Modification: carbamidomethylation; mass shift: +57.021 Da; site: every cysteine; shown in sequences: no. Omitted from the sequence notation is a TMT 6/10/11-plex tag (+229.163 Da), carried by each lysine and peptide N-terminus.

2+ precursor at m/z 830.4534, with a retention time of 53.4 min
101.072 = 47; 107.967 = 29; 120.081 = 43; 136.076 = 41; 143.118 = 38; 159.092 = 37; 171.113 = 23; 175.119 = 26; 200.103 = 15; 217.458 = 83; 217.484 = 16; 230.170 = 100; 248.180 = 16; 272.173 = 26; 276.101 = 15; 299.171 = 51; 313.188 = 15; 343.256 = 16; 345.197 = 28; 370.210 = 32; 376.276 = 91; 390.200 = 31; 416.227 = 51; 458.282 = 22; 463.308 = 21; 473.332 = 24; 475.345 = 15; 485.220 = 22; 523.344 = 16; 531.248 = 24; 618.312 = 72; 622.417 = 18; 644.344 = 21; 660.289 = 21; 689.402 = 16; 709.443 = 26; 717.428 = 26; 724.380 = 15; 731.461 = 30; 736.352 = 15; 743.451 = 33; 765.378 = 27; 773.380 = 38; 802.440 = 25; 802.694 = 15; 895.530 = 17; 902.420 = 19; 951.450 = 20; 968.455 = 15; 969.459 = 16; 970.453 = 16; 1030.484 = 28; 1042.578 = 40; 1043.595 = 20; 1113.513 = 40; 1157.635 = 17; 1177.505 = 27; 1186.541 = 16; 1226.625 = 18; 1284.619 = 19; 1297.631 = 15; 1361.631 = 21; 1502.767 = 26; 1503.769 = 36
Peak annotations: immonium F at 120.081, immonium W at 159.092, intact tag at 230.170, y1 at 376.276, b1 at 390.200, y2 at 475.345, b3 at 618.312, y3 at 622.417, y4 at 709.443, b4 at 765.378, y5 at 895.530, b5 at 951.450, y6 at 1042.578, y7 at 1157.635, b8 at 1284.619
Peptide call: CLDFWSFVK - confident
PTMs: only the fixed ones
Error: +1.6 ppm
Explained intensity: 31%
Backbone bonds with an ion: 8 of 8
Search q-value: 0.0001
From protein: Interferon gamma inducible protein, isoform CRA_a (Ifi47, A6HDU9)
Organism: Rattus norvegicus

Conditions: Sample origin: Rattus norvegicus. Recorded for this sample: material: adenohypophysis; multiplexed conditions: negative control and GnRH (gonadorelin) treated. Proteolysis was carried out with trypsin. Which instrument and fragmentation? Q Exactive HF and HCD.